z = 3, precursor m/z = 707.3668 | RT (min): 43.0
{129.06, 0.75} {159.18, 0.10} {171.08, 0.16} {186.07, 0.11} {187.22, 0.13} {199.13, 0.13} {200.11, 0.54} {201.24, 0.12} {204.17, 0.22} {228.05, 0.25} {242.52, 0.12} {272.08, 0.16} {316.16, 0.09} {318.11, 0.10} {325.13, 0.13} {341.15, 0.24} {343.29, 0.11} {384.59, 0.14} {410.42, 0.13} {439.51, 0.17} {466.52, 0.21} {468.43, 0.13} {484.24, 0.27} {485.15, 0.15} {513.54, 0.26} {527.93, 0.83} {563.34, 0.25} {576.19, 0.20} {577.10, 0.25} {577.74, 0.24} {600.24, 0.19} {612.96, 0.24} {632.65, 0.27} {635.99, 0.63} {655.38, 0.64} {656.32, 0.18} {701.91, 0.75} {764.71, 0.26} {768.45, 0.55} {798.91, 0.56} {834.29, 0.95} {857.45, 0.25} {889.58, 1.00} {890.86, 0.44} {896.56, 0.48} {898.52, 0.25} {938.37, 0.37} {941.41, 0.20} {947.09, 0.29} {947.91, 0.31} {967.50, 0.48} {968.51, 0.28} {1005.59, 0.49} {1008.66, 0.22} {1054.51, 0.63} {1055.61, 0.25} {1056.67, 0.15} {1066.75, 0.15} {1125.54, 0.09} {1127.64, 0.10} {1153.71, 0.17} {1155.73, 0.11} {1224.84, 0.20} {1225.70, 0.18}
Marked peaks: 204.17 [y2]; 341.15 [y3]; 655.38 [y6]; 768.45 [y7]; 896.56 [y8]; 967.50 [y9]; 484.24 [y9++]; 1066.75 [y10]; 947.09 [y17++]; 228.05 [b2]; 1054.51 [b9]; 527.93 [b9++]; 1153.71 [b10]; 612.96 [b11++]; 890.86 [b16++]; 129.06 [y1-H2O]; 200.11 [a2]; 656.32 [y6 13C]; 968.51 [y9 13C]; 1055.61 [b9 13C]
Suggested sequence: NLQNRLEGEVAQLNEAHGK (high, 90%)
Elemental formula: C88H146N30O31 | Precursor mass error: +0.7 ppm | Matched intensity: 41% | Cleavages seen: 8 of 18 | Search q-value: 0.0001 | From protein: Family with sequence similarity 184, member A (Fam184a, E9PW83) | Location: 466-484 | Species: Mus musculus | Measured neutral mass: 2119.079 Da | Order taken from the database: N1-L2, Q3-E9, N14-A16, G18-K19

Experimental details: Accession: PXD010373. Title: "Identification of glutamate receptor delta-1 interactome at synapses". The biological material was derived from Mus musculus. The sample: strain: Swiss; material: brain synaptic membrane fraction; time: postnatal day 15; extract: immunoprecipitation, on-bead tryptic digest. The digesting enzyme was trypsin. Fragmentation: HCD; instrument: Orbitrap Fusion Lumos. Low-resolution MS/MS; allow 0.5 m/z on fragment masses.